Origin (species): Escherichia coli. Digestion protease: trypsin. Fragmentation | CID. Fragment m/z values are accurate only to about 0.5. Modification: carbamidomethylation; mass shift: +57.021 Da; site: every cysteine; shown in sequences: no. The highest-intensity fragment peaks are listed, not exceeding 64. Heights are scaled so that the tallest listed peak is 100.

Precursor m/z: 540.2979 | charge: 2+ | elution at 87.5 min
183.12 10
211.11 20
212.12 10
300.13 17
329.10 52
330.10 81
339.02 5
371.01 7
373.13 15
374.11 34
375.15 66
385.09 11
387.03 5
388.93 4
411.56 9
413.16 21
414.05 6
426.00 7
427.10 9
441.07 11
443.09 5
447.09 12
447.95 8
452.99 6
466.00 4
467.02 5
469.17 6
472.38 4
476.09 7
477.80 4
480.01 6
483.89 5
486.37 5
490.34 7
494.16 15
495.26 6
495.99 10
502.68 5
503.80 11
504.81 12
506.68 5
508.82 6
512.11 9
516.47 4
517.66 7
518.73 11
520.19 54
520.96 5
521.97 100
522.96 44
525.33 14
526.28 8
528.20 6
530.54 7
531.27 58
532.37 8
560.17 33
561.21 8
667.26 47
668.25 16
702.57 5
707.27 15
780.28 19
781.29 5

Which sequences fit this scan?
GELLFFPTR, confident, 99%

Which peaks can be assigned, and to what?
{"300.13": "b3", "373.13": "y3", "413.16": "b4", "414.05": "b4 M+1", "447.09": "y7^2", "520.19": "y4", "531.27": "precursor-H2O^2", "560.17": "b5", "561.21": "b5 M+1", "667.26": "y5", "668.25": "y5 M+1", "707.27": "b6", "780.28": "y6", "781.29": "y6 M+1"}

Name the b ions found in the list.
b3, b4, b5 and b6.

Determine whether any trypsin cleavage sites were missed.
There are none.

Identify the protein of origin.
TDP-N-acetylfucosamine:lipid II N-acetylfucosaminyltransferase (wecF, P56258), residues 158 to 166.